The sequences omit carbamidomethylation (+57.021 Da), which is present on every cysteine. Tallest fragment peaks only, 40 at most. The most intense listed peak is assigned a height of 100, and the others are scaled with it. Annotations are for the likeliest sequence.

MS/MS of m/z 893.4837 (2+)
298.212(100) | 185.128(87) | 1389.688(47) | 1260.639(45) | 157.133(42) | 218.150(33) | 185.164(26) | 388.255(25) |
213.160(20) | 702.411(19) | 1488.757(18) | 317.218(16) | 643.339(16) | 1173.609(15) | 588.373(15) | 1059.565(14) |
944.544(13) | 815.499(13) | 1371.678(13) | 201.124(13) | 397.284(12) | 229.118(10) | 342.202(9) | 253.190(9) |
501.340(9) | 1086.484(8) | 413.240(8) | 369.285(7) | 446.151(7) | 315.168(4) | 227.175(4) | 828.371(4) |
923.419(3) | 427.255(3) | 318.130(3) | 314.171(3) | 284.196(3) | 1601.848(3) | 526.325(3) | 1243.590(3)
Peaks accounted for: 218.15 = y2, 317.22 = y3, 388.26 = y4, 501.34 = y5, 588.37 = y6, 702.41 = y7, 815.50 = y8, 944.54 = y9, 1059.57 = y10, 1173.61 = y11, 1260.64 = y12, 1389.69 = y13, 1488.76 = y14, 1601.85 = y15, 185.13 = b2, 298.21 = b3, 397.28 = b4, 526.33 = b5, 201.12 = y2-NH3, 1371.68 = y13-H2O, 157.13 = a2, 369.29 = a4, 185.16 = int LV-CO, 213.16 = int LV, 227.18 = int IL, 229.12 = int VE, 284.20 = int LAV, 315.17 = int LNS, 342.20 = int LVE, 446.15 = int ESND
Top candidate: AILVESNDELNSLAVAK (very high)
Mods: none
Chemical formula: C77H132N20O28
Calculated mass: 1784.9520 Da
Mass error: +0.5 ppm
Share of listed intensity explained: 91%
Bonds covered: 14 of 16
Residues whose order the peaks leave open: A1-I2, A16-K17

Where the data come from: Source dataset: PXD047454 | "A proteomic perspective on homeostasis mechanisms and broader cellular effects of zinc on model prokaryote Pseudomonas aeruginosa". The sample was prepared from Pseudomonas aeruginosa PAO1. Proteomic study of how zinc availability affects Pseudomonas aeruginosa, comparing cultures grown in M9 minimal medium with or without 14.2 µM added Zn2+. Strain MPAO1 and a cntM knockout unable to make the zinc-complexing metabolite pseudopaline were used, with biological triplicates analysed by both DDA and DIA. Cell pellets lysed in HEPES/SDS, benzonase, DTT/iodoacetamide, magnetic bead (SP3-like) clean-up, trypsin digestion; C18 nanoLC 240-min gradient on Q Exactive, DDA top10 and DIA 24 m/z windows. Recorded for this sample: material: cells; medium: M9 minimal medium; time: 16 h (mid-log phase). Enzyme: trypsin. Measured on Q Exactive.